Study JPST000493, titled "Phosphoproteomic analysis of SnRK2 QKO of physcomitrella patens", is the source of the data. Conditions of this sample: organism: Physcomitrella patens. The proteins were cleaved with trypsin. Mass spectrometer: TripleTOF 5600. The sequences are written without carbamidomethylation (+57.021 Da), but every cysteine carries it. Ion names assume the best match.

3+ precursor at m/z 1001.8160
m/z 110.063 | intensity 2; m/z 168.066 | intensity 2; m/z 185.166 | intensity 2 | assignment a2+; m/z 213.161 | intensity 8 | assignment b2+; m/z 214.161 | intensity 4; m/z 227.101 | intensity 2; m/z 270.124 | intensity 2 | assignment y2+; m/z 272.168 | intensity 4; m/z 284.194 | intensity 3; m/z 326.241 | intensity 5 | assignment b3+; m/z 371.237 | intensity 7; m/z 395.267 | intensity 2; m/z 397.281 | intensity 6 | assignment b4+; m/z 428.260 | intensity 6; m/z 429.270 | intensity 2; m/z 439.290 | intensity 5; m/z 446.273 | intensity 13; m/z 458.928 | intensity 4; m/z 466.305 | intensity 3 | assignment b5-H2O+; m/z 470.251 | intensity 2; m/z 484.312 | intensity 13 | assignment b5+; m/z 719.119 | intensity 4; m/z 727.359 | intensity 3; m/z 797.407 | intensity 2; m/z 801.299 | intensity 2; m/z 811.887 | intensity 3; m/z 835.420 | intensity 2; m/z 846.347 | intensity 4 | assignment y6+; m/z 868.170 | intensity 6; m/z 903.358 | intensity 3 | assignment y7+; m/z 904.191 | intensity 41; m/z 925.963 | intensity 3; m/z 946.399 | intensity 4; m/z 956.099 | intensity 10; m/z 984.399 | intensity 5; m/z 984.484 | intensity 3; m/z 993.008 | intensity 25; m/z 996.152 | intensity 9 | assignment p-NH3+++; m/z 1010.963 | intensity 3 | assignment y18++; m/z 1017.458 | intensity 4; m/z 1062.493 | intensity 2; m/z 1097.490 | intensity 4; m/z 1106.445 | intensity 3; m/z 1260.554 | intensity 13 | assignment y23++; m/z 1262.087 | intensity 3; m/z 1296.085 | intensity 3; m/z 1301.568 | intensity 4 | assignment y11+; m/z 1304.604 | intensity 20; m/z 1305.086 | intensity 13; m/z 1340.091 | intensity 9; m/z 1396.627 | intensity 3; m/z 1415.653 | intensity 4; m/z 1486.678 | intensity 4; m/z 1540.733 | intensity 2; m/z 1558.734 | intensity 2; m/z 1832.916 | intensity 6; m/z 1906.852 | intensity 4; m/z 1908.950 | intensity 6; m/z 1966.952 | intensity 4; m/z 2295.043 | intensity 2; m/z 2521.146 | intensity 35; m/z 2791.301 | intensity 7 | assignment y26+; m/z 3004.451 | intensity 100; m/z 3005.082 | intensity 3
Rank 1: LVLASPETATDADYAAIEGVIGHEYFHN (prob. 90%)
Mods: none
Matched intensity: 17%
Precursor neutral mass: 3002.426 Da
Cleavage: one end was not made by the enzyme